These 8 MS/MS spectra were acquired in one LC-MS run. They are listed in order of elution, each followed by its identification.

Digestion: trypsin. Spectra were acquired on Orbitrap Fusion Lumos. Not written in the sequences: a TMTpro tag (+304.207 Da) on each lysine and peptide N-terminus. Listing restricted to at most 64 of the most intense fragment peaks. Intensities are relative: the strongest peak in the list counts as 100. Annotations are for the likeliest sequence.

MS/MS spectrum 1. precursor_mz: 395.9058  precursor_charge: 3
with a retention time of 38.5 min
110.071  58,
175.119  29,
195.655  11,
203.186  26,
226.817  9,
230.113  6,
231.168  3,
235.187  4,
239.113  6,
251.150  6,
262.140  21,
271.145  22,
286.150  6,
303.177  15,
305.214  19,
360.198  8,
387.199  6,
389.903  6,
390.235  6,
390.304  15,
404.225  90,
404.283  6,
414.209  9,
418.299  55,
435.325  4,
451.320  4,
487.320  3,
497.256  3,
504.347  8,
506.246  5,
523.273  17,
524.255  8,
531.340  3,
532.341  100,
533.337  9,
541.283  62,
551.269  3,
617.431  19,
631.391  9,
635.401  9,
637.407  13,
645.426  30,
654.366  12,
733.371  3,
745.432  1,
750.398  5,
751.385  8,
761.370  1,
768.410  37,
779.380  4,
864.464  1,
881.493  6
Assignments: y1 +R at 175.119; y2 +Q at 303.177; y3 +T at 404.225; y4 +H at 541.283; y4++ at 271.145; y5 +L at 654.366; y6 +N at 768.410; b1 +I at 418.299; b2 +N at 532.341; b3 +L at 645.426; y2-NH3 at 286.150; y3-NH3 at 387.199; y4-H2O at 523.273; y4-NH3 at 524.255; y4-H2O++ at 262.140; y6-H2O at 750.398; y6-NH3 at 751.385; a1 at 390.304; a2 at 504.347; a3 at 617.431; precursor-H2O+++ at 389.903; int. TQ at 230.113; int. HT at 239.113; int. LH at 251.150; imm(H) at 110.071; intact tag at 305.214; precursor-H2O+++ M+1 at 390.235
Candidate peptides:
1) INLHTQR | 0.99
Formula: C45[13C]7H89N15[15N]2O14
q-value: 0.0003
Order not fixed by the main ion series: none

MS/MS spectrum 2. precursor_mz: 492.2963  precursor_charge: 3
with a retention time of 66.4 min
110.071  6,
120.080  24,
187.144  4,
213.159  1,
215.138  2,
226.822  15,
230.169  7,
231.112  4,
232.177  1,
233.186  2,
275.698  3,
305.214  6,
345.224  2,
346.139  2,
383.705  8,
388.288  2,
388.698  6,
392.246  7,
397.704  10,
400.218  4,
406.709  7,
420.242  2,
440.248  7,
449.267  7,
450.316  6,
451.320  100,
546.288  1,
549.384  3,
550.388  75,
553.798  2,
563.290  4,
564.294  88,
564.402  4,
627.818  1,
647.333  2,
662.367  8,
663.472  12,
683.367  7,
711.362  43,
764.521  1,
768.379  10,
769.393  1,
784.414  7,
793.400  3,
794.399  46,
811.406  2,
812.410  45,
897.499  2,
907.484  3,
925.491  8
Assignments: y1 +K at 451.320; y2 +V at 550.388; y2++ at 275.698; y3 +L at 663.472; y4 +T at 764.521; b1 +S at 392.246; b2 +G at 449.267; b3 +D at 564.294; b4 +F at 711.362; b5 +T at 812.410; b6 +L at 925.491; b3-H2O at 546.288; b5-H2O at 794.399; b6-H2O at 907.484; a4 at 683.367; a5 at 784.414; a6 at 897.499; int. TL-CO at 187.144; int. LV at 213.159; int. TL at 215.138; imm(F) at 120.080; intact tag at 305.214
Candidate peptides:
1) SGDFTLVK | 0.99
Formula: C55[13C]14H113N11[15N]4O19
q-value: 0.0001
Order not fixed by the main ion series: none

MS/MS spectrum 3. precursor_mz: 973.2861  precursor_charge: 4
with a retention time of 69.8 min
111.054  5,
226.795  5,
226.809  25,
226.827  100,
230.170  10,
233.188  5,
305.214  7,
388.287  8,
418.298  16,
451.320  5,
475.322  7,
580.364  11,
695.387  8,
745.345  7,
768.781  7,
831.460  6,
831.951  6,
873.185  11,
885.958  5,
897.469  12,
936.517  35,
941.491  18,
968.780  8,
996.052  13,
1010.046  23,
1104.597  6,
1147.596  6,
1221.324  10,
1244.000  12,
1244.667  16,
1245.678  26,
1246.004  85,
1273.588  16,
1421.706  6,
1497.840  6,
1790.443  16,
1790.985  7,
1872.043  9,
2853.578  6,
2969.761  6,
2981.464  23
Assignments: y1 +K at 451.320; y2 +E at 580.364; y3 +D at 695.387; y8++ at 831.460; y10 +PL at 1872.043; y10++ at 936.517; y11+++ +K at 768.781; y14+++ +ISL at 873.185; b1 +I at 418.298; b2 +G at 475.322; b6 at 897.469; b10 at 1273.588; b14++ at 1010.046; b18-H2O++ at 1244.667; precursor-H2O++++ at 968.780; intact tag at 305.214
Candidate peptides:
1) IGYSGDSSSDISLKPLNYEQKDEK | 0.90
Formula: C147[13C]28H281N33[15N]8O56
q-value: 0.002
Order not fixed by the main ion series: Y3-D6, S7-D10, I11-L13, P15-L16, N17-K21

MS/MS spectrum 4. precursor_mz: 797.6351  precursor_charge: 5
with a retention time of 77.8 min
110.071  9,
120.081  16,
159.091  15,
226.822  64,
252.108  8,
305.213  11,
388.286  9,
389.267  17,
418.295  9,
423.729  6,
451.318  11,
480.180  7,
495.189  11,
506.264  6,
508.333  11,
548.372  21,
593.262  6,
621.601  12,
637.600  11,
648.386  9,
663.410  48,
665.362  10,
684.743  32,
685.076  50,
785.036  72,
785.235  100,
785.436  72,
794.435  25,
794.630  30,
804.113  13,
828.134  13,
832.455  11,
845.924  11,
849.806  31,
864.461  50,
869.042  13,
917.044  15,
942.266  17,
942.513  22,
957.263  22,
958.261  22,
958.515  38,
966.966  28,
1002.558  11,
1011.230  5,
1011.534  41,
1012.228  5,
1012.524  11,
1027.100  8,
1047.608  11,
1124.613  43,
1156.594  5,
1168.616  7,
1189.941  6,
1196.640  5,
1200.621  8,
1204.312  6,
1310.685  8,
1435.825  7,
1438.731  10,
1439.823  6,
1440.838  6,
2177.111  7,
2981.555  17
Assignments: y1 +K at 451.318; y4++ +GIR at 389.267; y8+++ at 508.333; y10++ +VD at 869.042; y13+++ +PM(+15.99)A at 684.743; b1 +I at 418.295; b3 +TE at 648.386; b5 +SE at 864.461; b6 +F at 1011.534; b7 +L at 1124.613; b8 +W at 1310.685; b9 +Q at 1438.731; b13++ at 966.966; y16-NH3++ at 1196.640; int. HNQD at 495.189; imm(H) at 110.071; imm(F) at 120.081; imm(W) at 159.091; intact tag at 305.213; y13+++ M+1 at 685.076
Candidate peptides:
1) ITESEFLWQHNQDPM(+15.99)AVDKLAEGIRK | 0.90
Formula: C159[13C]21H286N40[15N]6O52S
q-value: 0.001
Order not fixed by the main ion series: T2-E3, S4-E5, H10-D13, P14-A16, V17-D18, K19-E22, G23-R25

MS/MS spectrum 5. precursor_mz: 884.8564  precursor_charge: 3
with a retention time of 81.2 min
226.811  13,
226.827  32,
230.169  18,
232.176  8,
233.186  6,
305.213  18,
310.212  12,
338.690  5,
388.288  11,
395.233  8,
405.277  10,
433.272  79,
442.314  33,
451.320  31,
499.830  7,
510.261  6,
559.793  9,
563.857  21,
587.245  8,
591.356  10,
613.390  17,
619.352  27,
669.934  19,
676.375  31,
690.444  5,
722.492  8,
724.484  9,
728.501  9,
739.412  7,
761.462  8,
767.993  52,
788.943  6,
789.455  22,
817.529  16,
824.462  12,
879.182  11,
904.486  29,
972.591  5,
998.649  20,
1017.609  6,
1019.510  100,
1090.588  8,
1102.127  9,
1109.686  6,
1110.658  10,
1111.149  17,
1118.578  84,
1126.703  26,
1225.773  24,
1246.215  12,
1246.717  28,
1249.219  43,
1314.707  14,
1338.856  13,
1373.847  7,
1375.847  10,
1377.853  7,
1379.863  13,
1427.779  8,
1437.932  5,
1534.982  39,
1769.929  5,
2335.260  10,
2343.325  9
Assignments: y1 +K at 451.320; y2++ +K at 442.314; y3 +D at 998.649; y3++ at 499.830; y4 +Q at 1126.703; y4++ at 563.857; y5 +V at 1225.773; y5++ at 613.390; y6 +I at 1338.856; y6++ at 669.934; y7 +V at 1437.932; y8 +P at 1534.982; y8++ at 767.993; y9++ +V at 817.529; y13++ at 1017.609; y14++ +W at 1110.658; b1 +Q at 433.272; b2 +W at 619.352; b3 +G at 676.375; b4 +I at 789.455; b5 +D at 904.486; b6 +D at 1019.510; b7 +V at 1118.578; b9 +PV at 1314.707; b10 +I at 1427.779; b13 +VQD at 1769.929; y4-NH3 at 1109.686; y14-NH3++ at 1102.127; a1 at 405.277; a2 at 591.356; a4 at 761.462; a7 at 1090.588; precursor-NH3+++ at 879.182; int. PVI at 310.212; intact tag at 305.213
Candidate peptides:
1) QWGIDDVPVIVQDKK | 0.99
Formula: C103[13C]21H201N23[15N]6O33
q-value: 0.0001
Order not fixed by the main ion series: none

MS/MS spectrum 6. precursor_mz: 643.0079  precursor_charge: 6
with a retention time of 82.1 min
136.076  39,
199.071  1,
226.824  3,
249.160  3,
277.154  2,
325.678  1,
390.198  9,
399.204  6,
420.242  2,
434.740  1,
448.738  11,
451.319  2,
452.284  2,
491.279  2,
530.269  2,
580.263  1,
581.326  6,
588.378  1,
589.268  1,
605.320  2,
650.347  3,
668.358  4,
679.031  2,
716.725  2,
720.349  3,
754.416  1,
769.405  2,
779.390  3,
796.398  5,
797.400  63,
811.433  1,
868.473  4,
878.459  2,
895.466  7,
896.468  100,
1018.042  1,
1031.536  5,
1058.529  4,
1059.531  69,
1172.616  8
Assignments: y1 +K at 451.319; y2 +H at 588.378; y11++ at 811.433; y15++ at 1018.042; y15+++ at 679.031; y16+++ +L at 716.725; b1 +D at 420.242; b2 +A at 491.279; b3 +N at 605.320; b4 +D at 720.349
Candidate peptides:
1) DANDTGSTEVQVALLTAQINHLQGHFAEHK | 0.90
Formula: C155[13C]14H268N44[15N]4O54
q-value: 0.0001
Order not fixed by the main ion series: T5-L14, T16-I19, N20-E28

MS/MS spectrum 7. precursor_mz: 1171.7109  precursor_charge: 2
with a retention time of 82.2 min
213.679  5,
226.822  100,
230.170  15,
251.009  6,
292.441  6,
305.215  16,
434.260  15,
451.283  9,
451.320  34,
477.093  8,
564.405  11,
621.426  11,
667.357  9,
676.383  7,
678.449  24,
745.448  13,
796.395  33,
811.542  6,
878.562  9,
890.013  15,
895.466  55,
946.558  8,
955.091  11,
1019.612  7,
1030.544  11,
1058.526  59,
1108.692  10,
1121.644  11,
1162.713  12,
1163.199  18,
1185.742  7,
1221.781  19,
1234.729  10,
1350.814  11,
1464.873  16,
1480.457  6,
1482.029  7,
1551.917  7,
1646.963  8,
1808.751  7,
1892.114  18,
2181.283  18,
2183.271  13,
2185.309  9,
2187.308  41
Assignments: y1 +K at 451.320; y2 +I at 564.405; y3 +G at 621.426; y4 +G at 678.449; y6 +SL at 878.562; y8 +EN at 1121.644; y9 +L at 1234.729; y12++ +LEK at 955.091; b1 +E at 434.260; b3 +LE at 676.383; b4 +K at 1108.692; b5 +L at 1221.781; b6 +E at 1350.814; b7 +N at 1464.873; b8 +S at 1551.917; b11++ +LGG at 890.013; b12 +I at 1892.114; b12++ at 946.558; b9-H2O at 1646.963; precursor-H2O++ at 1162.713; precursor-NH3++ at 1163.199; intact tag at 305.215
Candidate peptides:
1) ELEKLENSLGGIK | 0.99
Formula: C86[13C]21H183N19[15N]6O31
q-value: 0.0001
Order not fixed by the main ion series: L2-E3

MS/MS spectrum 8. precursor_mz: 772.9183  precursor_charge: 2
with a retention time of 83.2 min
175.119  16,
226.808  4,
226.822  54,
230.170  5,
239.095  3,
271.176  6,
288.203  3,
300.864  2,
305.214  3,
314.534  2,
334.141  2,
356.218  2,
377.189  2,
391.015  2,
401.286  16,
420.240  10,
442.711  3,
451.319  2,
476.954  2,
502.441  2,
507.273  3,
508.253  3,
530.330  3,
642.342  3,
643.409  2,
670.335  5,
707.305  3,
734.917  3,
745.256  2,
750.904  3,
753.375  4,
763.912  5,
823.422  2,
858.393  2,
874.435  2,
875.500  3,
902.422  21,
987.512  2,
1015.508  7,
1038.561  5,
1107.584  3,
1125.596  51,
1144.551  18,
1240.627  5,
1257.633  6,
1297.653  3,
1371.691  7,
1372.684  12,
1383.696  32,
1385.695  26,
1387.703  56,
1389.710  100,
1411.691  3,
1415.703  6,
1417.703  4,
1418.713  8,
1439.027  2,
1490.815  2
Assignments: y1 +R at 175.119; y2 +L at 288.203; y3 +I at 401.286; y4 +E at 530.330; y5 +L at 643.409; y7 +TM at 875.500; y8 +Y at 1038.561; y9 +S at 1125.596; b1 +D at 420.240; b2 +S at 507.273; b3 +Y at 670.335; b5 +TM at 902.422; b6 +L at 1015.508; b7 +E at 1144.551; b8 +I at 1257.633; y2-NH3 at 271.176; y9-H2O at 1107.584; b4-H2O at 753.375; a3 at 642.342; a6 at 987.512; precursor-H2O++ at 763.912; int. LEI at 356.218; intact tag at 305.214
Candidate peptides:
1) DSYTMLEILR | 0.99
Formula: C62[13C]7H114N14[15N]2O21S
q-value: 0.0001
Order not fixed by the main ion series: T4-M5